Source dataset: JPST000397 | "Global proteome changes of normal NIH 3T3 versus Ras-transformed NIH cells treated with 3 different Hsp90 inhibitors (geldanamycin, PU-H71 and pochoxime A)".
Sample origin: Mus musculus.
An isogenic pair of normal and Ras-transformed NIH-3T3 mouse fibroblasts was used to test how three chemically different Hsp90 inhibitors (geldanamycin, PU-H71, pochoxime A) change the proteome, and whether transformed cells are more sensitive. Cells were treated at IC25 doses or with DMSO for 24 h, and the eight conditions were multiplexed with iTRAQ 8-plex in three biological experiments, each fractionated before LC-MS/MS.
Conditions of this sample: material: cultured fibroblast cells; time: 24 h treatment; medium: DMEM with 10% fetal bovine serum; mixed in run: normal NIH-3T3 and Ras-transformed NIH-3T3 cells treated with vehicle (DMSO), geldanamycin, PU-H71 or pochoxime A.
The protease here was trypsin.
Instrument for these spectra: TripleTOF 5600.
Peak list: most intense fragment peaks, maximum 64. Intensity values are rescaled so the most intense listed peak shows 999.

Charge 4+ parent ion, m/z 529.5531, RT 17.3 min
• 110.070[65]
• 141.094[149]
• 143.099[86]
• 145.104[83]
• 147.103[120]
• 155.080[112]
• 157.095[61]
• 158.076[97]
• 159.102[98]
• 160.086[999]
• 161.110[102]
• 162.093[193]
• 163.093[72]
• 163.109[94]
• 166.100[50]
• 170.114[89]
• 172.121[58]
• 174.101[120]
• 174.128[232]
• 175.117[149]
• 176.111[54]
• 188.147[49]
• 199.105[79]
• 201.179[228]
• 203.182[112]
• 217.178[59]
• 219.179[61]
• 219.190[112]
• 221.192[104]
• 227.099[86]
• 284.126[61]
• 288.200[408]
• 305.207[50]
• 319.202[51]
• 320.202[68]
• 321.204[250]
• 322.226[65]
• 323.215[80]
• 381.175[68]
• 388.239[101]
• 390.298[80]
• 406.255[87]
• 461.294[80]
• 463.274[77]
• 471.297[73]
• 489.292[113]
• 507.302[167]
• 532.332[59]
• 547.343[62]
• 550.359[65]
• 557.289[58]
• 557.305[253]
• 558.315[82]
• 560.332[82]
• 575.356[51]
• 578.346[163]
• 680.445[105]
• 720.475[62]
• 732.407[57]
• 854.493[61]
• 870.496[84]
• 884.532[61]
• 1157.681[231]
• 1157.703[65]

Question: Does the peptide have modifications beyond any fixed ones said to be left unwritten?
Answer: Yes, the peptide is modified: an iTRAQ 8-plex tag on the N-terminus and an iTRAQ 8-plex tag on K10.

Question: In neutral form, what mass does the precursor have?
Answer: In daltons, 2114.183, from (m/z − 1.00728) × 4.

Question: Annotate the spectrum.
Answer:
175.117 y_1
288.200 y_2
557.305 y_5
1157.703 y_8
406.255 b_1
507.302 b_2
578.346 b_3
732.407 b_5
489.292 b_2-18
560.332 b_3-18
381.175 internal-PGPE
305.207 tag ion

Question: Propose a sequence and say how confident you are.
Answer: [iTRAQ8plex]-TTAPGPEPAK[iTRAQ8plex]PGDLR
Match confidence: very high

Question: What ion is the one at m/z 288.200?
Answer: m/z 288.200 is identified as y_2, representing the last 2 residues (LR), charge 1+.

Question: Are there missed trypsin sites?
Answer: The peptide contains none.